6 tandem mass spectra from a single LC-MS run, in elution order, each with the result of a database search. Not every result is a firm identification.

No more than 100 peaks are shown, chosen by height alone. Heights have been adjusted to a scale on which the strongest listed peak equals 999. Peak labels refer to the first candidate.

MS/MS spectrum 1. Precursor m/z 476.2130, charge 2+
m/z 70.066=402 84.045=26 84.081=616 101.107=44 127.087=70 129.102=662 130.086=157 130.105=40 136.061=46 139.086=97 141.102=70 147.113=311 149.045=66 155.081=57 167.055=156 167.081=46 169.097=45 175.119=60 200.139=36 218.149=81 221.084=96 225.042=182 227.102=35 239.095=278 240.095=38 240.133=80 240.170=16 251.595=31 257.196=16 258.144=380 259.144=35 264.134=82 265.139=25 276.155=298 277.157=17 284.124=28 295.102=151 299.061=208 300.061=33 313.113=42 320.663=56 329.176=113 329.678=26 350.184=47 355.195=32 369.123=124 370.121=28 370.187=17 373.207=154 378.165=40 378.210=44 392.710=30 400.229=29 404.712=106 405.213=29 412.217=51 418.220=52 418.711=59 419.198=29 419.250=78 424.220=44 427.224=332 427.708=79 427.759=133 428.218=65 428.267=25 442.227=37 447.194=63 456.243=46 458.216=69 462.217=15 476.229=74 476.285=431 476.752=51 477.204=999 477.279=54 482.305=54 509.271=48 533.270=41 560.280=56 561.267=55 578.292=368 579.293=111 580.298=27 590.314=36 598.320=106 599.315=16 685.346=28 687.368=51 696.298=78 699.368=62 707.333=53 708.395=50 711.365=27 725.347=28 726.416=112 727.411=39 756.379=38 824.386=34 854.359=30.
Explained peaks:
147.113  y1 +K
276.155  y2 +E
373.207  y3 +P
854.359  y7
169.097  b2 +PA
284.124  b3 +D
412.217  b4 +K
129.102  y1-H2O
130.086  y1-NH3
258.144  y2-H2O
355.195  y3-H2O
442.227  y4-H3PO4
685.346  y6-H3PO4
756.379  y7-H3PO4
578.292  b6-H3PO4
707.333  b7-H3PO4
141.102  a2
427.224  precursor-H3PO4 2+
70.066  imm P
84.045  imm E-H2O
84.081  imm K-NH3
101.107  imm K
130.105  y1-H2O 13C
277.157  y2 13C
579.293  b6-H3PO4 13C
580.298  b6-H3PO4 13C2
Sequence: PADKS(+79.97)PEK
Estimated probability: 99%
Matched intensity: 42%; Cleavages seen: 7 of 7; Residues the ladder does not order: none

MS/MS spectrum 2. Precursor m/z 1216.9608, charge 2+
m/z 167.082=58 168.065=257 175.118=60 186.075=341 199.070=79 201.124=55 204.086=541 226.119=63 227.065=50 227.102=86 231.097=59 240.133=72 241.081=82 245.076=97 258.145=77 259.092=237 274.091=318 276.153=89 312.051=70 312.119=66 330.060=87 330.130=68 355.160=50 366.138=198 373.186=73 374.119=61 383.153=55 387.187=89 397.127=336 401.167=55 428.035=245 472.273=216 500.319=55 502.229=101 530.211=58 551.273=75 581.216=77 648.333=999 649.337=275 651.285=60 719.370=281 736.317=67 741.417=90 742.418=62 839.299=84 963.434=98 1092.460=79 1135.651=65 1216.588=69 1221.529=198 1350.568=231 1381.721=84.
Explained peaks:
276.153  y2 +EK
551.273  y4 +FQ
648.333  y5 +P
719.370  y6 +A
963.434  y8 +DE
1092.460  y9 +E
1221.529  y10 +E
1350.568  y11 +E
245.076  b2 +ED
401.167  b4 +VG
258.145  y2-H2O
387.187  y3-NH3
227.065  b2-H2O
383.153  b4-H2O
373.186  int. PFQ
374.119  int. EED
502.229  int. PFQE
649.337  y5 13C
Sequence: EDVGS(+79.97)EEEQEEEDEAPFQEK
Estimated probability: 90%
Matched intensity: 40%; Cleavages seen: 10 of 19; Residues the ladder does not order: E1-D2, V3-G4, S5-Q9, D13-E14, F17-Q18, E19-K20

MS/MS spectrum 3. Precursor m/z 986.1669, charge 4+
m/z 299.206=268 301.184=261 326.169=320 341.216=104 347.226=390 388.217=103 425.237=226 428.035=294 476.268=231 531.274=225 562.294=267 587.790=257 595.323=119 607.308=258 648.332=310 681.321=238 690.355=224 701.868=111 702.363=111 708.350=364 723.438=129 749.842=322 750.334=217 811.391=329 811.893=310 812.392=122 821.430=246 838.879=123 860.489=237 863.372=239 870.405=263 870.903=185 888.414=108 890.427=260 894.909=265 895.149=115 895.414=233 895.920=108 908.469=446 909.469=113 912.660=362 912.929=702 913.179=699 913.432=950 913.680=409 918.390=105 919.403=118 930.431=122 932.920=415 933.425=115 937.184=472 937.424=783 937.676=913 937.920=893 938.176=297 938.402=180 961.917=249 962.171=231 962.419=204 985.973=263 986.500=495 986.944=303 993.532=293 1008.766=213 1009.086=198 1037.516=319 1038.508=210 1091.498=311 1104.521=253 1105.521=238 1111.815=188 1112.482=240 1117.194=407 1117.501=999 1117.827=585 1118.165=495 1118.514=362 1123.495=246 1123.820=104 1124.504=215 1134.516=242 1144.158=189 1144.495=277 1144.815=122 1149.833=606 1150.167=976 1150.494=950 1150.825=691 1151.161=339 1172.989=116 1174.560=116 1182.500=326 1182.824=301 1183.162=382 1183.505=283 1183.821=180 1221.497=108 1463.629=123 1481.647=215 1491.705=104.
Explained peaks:
347.226  y3 +SLK
476.268  y4 +E
607.308  y5 +M
708.350  y6 +T
821.430  y7 +L
908.469  y8 +S
1037.516  y9 +E
1174.560  y10 +H
587.790  y10 2+
299.206  b3 +VAK
723.438  b7
860.489  b8 +H
701.868  b13 2+
690.355  y6-H2O
326.169  int. PDL
425.237  int. PDLV
562.294  int. PDLVH
909.469  y8 13C
Sequence: VAKPDLVHQEAVDKEES(+79.97)YES(+79.97)S(+79.97)GEHESLTMESLK
Estimated probability: 40%
Other contenders: VAKPDLVHQEAVDKEES(+79.97)Y(+79.97)ES(+79.97)SGEHESLTMESLK, 20%; VAKPDLVHQEAVDKEES(+79.97)Y(+79.97)ESS(+79.97)GEHESLTMESLK, 20%; VAKPDLVHQEAVDKEESY(+79.97)ES(+79.97)S(+79.97)GEHESLTMESLK, 15%
Localization is not certain.

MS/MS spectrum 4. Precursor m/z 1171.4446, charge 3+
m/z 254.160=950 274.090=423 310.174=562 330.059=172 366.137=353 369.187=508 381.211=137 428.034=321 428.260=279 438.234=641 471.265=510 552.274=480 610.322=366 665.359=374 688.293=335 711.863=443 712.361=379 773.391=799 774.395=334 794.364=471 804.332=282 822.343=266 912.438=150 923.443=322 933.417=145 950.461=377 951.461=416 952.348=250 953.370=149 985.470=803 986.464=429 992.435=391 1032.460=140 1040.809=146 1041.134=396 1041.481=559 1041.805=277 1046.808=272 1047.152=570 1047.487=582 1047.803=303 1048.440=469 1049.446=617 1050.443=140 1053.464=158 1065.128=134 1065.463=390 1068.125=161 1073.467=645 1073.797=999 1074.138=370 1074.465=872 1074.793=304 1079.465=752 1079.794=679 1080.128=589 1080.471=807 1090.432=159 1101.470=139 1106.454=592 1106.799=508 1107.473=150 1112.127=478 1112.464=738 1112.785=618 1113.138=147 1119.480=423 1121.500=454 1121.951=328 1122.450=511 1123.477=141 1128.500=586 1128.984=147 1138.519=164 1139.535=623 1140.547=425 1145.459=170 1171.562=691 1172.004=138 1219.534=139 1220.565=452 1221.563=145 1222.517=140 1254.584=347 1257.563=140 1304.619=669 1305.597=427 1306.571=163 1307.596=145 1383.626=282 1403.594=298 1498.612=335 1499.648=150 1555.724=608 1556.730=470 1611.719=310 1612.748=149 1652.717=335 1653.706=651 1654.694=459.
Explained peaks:
310.174  y2 +YK
381.211  y3 +A
438.234  y4 +G
552.274  y5 +N
665.359  y6 +L
923.443  y8 +EE
1090.432  y9 +S(+79.97)
254.160  b2 +RP
369.187  b3 +D
610.322  b5 +IQ
773.391  b6 +Y
985.470  b8 +PD
1121.500  y10-H3PO4
1220.565  y11-H3PO4
1139.535  b10-H3PO4
1254.584  b11-H3PO4
1383.626  b12-H3PO4
1611.719  b14-H3PO4
774.395  b6 13C
1140.547  b10-H3PO4 13C
1221.563  y11-H3PO4 13C
Sequence: RPDIQYPDAT(+79.97)DEDIT(+79.97)S(+79.97)HVES(+79.97)EELNGAYK
Estimated probability: 95%
Matched intensity: 24%; Cleavages seen: 12 of 27; Residues the ladder does not order: R1-P2, I4-Q5, P7-D8, A9-E19, Y27-K28

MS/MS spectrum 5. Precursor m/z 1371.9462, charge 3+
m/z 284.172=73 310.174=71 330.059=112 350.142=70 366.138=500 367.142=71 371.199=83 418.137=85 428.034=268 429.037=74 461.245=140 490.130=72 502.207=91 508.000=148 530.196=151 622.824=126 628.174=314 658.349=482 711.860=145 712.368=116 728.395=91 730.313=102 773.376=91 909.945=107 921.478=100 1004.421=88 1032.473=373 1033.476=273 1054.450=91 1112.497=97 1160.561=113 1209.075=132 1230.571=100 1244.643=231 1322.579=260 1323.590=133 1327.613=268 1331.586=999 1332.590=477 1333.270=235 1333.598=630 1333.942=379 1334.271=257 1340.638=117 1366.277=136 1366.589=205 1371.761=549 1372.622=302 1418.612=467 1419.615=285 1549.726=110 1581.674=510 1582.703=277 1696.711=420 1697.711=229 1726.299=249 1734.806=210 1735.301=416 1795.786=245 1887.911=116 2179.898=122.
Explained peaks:
284.172  y2 +HK
371.199  y3 +S
658.349  y6 +SSL
773.376  y7 +D
1032.473  y9 +MQ
1331.586  y12 +PSD
1418.612  y13 +S
1581.674  y14 +Y
1696.711  y15 +D
1795.786  y16 +V
2179.898  y20
1734.806  y33 2+
1209.075  b23 2+
1004.421  y18-H2O 2+
1726.299  y33-NH3 2+
490.130  b4-H2O
628.174  b5-NH3
1322.579  b13-NH3
730.313  b14-NH3 2+
350.142  int. PDH
1033.476  y9 13C
1323.590  b13-NH3 13C
1332.590  y12 13C
1333.598  y12 13C2
1419.615  y13 13C
1697.711  y15 13C
1735.301  y33 2+ 13C
Sequence: QS(+79.97)PDHPTVGAGVLHITENGPTEVDYSPSDMQDSSLSHK selected as M+1
Estimated probability: 90%
Matched intensity: 57%; Cleavages seen: 12 of 37; Residues the ladder does not order: Q1-H5, P6-N18, G19-E22, P27-D29, M30-Q31, S33-L35, H37-K38

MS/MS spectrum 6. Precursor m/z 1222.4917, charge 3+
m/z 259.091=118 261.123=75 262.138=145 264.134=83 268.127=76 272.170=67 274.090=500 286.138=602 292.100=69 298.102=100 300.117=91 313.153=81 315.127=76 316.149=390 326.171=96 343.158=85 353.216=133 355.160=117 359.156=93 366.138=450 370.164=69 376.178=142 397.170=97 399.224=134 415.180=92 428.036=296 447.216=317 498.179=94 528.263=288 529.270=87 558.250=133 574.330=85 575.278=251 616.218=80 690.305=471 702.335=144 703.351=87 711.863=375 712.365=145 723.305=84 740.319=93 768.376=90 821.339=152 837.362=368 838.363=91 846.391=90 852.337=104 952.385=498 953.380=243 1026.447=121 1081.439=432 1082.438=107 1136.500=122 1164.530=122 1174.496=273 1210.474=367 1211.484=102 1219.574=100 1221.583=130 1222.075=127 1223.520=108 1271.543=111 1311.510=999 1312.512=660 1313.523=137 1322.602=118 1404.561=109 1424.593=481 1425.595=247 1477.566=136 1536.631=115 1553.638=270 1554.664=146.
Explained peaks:
262.138  y2 +DK
376.178  y3 +N
447.216  y4 +A
575.278  y5 +Q
690.305  y6 +D
821.339  y7 +M
952.385  y8 +M
1081.439  y9 +E
1210.474  y10 +E
1311.510  y11 +T
1424.593  y12 +I
1553.638  y13 +E
286.138  b3 +EGV
399.224  b4 +I
528.263  b5 +E
1477.566  b13
359.156  y3-NH3
558.250  y5-NH3
1536.631  y13-NH3
268.127  b3-H2O
259.091  int. EE
315.127  int. ENA
355.160  int. PQE
529.270  b5 13C
953.380  y8 13C
1082.438  y9 13C
1211.484  y10 13C
1312.512  y11 13C
1313.523  y11 13C2
1425.595  y12 13C
Sequence: EGVIEPDTDS(+79.97)PQEM(+15.99)GDENAEITEEMMDQANDK selected as M+2
Estimated probability: 85%
Other contenders: EGVIEPDT(+79.97)DSPQEM(+15.99)GDENAEITEEMMDQANDK selected as M+2, 10%
Localization is not certain.
Matched intensity: 56%; Cleavages seen: 16 of 31; Residues the ladder does not order: E1-V3, P6-E13, M14-A19, D31-K32

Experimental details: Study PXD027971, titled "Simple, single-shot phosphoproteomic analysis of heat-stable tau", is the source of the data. Species in the dataset: Macaca mulatta and Rattus norvegicus. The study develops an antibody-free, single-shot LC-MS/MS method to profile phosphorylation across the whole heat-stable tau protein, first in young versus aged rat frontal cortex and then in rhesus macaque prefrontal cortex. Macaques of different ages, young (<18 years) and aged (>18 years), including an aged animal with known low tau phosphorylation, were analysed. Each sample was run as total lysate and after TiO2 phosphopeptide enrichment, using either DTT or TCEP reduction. Experimental condition: material: dorsolateral prefrontal cortex; time: 28.6 years of age; age group: aged; extract: heat-stable fraction, TiO2 phosphopeptide enrichment. Digestion of the proteins employed trypsin. Mass spectrometer used: Q Exactive.